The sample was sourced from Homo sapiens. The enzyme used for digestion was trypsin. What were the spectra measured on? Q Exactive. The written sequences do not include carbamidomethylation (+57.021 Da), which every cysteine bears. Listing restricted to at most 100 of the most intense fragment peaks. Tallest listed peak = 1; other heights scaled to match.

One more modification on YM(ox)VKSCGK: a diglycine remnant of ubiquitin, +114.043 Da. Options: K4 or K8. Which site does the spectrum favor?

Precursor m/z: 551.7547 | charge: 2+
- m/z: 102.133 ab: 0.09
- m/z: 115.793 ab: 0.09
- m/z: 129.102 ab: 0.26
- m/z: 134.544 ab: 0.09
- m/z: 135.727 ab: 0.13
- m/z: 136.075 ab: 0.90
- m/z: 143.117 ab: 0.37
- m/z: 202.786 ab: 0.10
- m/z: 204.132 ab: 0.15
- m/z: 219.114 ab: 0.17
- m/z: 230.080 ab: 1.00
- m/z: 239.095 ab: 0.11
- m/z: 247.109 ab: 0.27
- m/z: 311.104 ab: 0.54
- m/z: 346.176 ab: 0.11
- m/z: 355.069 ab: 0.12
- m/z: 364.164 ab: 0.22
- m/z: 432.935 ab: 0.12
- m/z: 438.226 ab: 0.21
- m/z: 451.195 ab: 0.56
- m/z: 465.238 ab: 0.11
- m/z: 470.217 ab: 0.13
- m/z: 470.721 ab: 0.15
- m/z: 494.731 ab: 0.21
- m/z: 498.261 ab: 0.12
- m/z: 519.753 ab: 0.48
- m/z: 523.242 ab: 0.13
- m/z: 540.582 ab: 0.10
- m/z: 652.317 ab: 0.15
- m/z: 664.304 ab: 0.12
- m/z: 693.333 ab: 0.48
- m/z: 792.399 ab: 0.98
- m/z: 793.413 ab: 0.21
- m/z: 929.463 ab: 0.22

Ion(s) y2 at 204.132, y3 at 364.164 and y4 at 451.195: match for K4, no match for K8. site: K4 | peptide: YM(ox)VK(gg)SCGK.

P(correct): 0.99
Fragment annotation: {"y2": 204.132, "y3": 364.164, "y4": 451.195, "y5": 693.333, "y6": 792.399, "y7²⁺": 470.217, "b2": 311.104, "b4": 652.317, "y1-H2O": 129.102, "b2-CH4SO": 247.109, "b3-CH4SO": 346.176, "parent-CH4SO²⁺": 519.753, "immonium Y": 136.075, "y7²⁺+i": 470.721}